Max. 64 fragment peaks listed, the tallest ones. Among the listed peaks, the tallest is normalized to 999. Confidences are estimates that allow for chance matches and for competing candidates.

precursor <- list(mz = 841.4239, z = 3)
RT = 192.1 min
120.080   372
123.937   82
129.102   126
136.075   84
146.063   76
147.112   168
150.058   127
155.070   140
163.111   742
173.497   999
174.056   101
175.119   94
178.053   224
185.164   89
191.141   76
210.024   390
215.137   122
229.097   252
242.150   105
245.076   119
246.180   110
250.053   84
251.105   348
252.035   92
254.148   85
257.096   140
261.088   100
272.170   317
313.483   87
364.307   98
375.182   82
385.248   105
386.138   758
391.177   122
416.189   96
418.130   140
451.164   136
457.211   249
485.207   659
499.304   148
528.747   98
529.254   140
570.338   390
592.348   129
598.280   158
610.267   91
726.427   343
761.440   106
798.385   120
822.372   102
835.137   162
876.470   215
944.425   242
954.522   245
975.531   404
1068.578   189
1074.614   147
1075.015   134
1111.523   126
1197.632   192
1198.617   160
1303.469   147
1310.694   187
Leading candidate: C[+39.9949]LEVLQASDNVLENLDGVANLPR
Conf.: likely
Interpreted peaks:
* 175.119 = y1
* 229.097 = a2
* 257.096 = b2
* 272.170 = y2
* 386.138 = b3
* 457.211 = a4
* 485.207 = b4
* 499.304 = y4
* 570.338 = y5
* 598.280 = b5
* 726.427 = y7
* 954.522 = y9
* 1068.578 = y10
* 1197.632 = y11
* 1310.694 = y12

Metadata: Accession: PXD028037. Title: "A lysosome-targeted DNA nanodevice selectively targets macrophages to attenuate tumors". Origin (species): Mus musculus. The proteins had been digested by trypsin. Acquisition details: instrument Orbitrap Fusion Lumos, fragmentation HCD.